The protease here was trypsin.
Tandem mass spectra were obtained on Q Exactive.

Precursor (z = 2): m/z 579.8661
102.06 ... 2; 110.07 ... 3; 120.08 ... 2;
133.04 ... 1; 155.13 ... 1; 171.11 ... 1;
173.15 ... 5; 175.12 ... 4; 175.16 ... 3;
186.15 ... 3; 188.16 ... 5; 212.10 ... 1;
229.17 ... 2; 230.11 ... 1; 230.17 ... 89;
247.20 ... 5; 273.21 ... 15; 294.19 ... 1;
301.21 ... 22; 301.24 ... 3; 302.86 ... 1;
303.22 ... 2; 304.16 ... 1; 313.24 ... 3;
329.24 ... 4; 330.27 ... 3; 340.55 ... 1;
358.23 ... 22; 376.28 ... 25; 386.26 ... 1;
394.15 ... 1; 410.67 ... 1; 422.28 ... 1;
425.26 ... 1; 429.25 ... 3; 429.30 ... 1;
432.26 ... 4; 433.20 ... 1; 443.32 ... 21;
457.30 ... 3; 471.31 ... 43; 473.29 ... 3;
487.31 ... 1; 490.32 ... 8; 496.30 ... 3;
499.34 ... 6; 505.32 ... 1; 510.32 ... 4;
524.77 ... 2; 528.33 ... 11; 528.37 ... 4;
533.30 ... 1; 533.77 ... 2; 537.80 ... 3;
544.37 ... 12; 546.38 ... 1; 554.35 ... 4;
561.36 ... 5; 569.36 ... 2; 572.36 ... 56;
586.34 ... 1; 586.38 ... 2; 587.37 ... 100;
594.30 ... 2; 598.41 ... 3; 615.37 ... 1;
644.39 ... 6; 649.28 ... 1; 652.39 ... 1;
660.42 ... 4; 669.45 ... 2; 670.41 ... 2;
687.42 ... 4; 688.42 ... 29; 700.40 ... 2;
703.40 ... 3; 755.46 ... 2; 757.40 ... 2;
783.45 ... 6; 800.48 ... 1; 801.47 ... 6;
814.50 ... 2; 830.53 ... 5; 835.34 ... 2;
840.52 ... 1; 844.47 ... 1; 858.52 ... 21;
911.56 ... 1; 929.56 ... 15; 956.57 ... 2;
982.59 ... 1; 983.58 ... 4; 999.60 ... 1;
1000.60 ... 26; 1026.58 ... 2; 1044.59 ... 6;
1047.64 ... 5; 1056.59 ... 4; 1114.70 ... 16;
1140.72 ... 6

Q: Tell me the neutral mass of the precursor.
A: A neutral mass of 1157.718 Da follows from (m/z − 1.00728) × 2.

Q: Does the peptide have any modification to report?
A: Yes. What should be reported: a TMT 6/10/11-plex tag on the N-terminus and a TMT 6/10/11-plex tag on K7.

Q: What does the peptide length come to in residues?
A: Residue count: 7.

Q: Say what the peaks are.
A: 587.37: y3, 230.17: cleaved tag, 572.36: b4, 471.31: b3, 688.42: y4, 376.28: y1, 358.23: b2, 301.21: b1, 443.32: a3, 858.52: y6, 273.21: a1, 544.37: a4, 490.32: y2, 783.45: b6, 554.35: b4-18, 473.29: y2-17, 670.41: y4-18, 755.46: a6, 569.36: y3-18, 212.10: internal-PN, 840.52: y6-18, 171.11: internal-GL

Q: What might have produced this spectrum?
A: [TMT6plex]-AGLTPNK[TMT6plex] [firm]

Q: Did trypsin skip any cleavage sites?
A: No missed sites.